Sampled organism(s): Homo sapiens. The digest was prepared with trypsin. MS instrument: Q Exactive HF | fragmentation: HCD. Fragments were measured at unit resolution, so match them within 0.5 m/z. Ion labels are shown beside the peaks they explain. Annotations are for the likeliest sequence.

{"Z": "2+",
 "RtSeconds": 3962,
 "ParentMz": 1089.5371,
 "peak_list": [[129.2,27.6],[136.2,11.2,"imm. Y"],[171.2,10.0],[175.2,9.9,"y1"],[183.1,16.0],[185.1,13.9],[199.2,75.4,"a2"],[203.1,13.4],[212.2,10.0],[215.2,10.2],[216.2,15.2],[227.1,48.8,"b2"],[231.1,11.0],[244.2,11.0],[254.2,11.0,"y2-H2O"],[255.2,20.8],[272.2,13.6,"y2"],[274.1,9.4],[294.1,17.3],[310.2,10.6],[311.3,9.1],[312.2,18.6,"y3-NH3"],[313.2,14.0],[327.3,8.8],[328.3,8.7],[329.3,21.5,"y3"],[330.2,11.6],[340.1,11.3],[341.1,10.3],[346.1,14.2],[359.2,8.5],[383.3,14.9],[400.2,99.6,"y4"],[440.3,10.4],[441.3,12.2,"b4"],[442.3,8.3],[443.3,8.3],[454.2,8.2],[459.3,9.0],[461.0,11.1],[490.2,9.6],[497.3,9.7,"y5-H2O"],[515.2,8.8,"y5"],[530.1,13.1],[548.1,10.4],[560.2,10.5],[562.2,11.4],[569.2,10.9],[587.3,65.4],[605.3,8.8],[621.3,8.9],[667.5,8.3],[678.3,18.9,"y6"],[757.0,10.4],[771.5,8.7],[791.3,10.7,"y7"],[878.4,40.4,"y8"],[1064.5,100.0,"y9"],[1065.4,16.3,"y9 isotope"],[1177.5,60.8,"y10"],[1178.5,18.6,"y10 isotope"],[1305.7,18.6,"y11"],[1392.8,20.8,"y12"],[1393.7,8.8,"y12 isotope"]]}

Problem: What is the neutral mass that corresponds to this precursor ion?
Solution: Subtract 1.00728 from the m/z and multiply the result by 2: 2177.060 Da.

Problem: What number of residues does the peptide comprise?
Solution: A total of 19 residues.

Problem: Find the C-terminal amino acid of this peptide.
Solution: Arginine (R)

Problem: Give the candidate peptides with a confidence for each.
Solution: IIVDDDDSKIWSLYDAGPR [99%]

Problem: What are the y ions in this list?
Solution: y1, y2, y3, y4, y5, y6, y7, y8, y9, y10, y11 and y12.